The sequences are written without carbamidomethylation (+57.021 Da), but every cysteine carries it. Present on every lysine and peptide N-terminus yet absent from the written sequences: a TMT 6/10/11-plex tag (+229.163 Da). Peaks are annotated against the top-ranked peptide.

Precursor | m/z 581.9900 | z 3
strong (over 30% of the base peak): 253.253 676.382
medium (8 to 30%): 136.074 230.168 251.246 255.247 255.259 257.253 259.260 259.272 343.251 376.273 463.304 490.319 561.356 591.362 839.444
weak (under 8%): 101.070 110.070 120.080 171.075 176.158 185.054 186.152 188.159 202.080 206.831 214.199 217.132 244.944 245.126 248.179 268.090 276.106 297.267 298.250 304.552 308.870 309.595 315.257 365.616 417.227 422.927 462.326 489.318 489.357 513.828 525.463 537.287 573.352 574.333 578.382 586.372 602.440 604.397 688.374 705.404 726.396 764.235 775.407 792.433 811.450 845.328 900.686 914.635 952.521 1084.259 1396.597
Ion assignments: 376.273 y1 +K, 463.304 y2 +S, 591.362 y3 +Q, 705.404 y4 +N, 792.433 y5 +S, 343.251 b1 +L, 490.319 b2 +F, 561.356 b3 +A, 676.382 b4 +D, 839.444 b5 +Y, 952.521 b6 +L, 573.352 y3-H2O, 574.333 y3-NH3, 688.374 y4-NH3, 775.407 y5-NH3, 315.257 a1, 462.326 a2, 811.450 a5, 202.080 internal SN, 101.070 imm Q, 120.080 imm F, 136.074 imm Y, 230.168 tag ion
Potential peptides:
  LFADYLSNQSK | 0.99
Elemental formula: C74[13C]8H128N16[15N]2O23
Mass error: -7.3 ppm
Bond coverage: 10 of 10
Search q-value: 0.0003
From protein: Coatomer subunit epsilon (MGAL_10B038110, A0A8B6C541)
Protein positions: 76-86
Measured neutral mass: 1742.948 Da

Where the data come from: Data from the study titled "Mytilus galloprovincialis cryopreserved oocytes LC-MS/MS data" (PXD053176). Sampled organism(s): Mytilus galloprovincialis. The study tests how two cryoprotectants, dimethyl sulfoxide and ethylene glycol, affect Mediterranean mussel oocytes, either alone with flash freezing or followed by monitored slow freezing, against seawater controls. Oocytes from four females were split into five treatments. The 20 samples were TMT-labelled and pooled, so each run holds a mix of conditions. Sample conditions: material: oocytes; multiplexed conditions: seawater control, DMSO 1.5 M, ethylene glycol 1.5 M, each cryoprotectant with flash freezing or monitored slow freezing; fraction: 7. Cleavage enzyme: trypsin. Instrument for these spectra: LTQ Orbitrap Elite.